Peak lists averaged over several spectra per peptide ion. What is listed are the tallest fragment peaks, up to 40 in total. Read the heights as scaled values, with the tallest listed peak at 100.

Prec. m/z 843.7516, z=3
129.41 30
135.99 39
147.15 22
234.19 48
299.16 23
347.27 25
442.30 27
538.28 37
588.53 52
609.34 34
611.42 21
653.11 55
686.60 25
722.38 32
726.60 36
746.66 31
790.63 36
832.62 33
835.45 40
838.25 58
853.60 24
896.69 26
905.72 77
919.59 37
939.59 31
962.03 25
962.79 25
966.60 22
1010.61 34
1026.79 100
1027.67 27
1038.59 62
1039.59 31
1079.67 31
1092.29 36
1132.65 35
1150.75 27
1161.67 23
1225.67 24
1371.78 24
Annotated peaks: 147.15 (y_1) | 234.19 (y_2) | 347.27 (y_3) | 538.28 (b_5) | 588.53 (b_11^2) | 653.11 (b_12^2) | 726.60 (b_13^2) | 746.66 (y_12^2) | 790.63 (b_14^2) | 896.69 (b_16-H2O^2) | 905.72 (b_16^2) | 939.59 (b_9) | 962.03 (b_17^2) | 1026.79 (b_18^2) | 1038.59 (b_10) | 1039.59 (b_10 M+1) | 1092.29 (b_19^2) | 1225.67 (y_10)
Peptide: RGNPLSEQGVHEFQTEIEMLSK, 0.99
Modified residues: none
Molecular formula: C108H173N31O37S
Calculated monoisotopic mass: 2528.2329 Da
Matched intensity: 53%
Backbone bonds with an ion: 13 of 21
Stretches of unproven order: R1-L5, S6-G9, T15-E16

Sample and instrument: Species of origin: Zea mays. Fragmentation: HCD. Fragment tolerance: 0.5 m/z.